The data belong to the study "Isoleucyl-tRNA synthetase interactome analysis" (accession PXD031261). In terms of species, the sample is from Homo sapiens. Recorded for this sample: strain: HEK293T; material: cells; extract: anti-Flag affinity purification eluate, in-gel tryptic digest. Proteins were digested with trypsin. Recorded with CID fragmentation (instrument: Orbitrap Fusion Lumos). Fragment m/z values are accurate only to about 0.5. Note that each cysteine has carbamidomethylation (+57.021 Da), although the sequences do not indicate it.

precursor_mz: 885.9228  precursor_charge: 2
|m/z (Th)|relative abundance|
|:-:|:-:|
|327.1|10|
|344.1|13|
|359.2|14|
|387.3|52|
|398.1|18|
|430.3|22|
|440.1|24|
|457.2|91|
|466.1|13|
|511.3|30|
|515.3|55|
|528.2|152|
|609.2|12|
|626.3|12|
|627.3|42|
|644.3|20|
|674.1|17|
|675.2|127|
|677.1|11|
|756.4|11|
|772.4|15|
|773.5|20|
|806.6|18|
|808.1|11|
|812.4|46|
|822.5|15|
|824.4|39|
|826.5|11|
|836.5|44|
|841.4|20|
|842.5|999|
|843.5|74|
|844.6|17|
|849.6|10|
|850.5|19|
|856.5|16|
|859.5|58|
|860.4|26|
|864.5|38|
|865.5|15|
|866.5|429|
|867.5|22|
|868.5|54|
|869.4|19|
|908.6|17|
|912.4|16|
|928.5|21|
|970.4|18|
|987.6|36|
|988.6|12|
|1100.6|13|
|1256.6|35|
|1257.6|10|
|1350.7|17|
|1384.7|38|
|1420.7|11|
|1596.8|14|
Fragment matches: 387.3 = y3+, 515.3 = y4+, 644.3 = y5+, 772.4 = y6+, 859.5 = y7+, 430.3 = y7++, 987.6 = y8+, 912.4 = b8+, 1256.6 = b11+, 1384.7 = b12+, 1596.8 = b14+, 627.3 = y5-NH3+, 842.5 = y7-NH3+, 843.5 = y7-NH3+ M+1, 860.4 = y7+ M+1, 988.6 = y8+ M+1, 1257.6 = b11+ M+1
Ranking:
1. YGISSM[Dioxidation]IQSQEKPDR - very likely
PTMs: dioxidation on M6; Chemical formula: C73H119N21O28S; Calculated monoisotopic mass: 1769.8254 Da; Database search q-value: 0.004; Protein: Aspartate--tRNA ligase, cytoplasmic (DARS1, P14868); Residues: 29-43; Precursor neutral mass: 1769.831 Da; Order not shown by the fragments: Y1-I7, P13-D14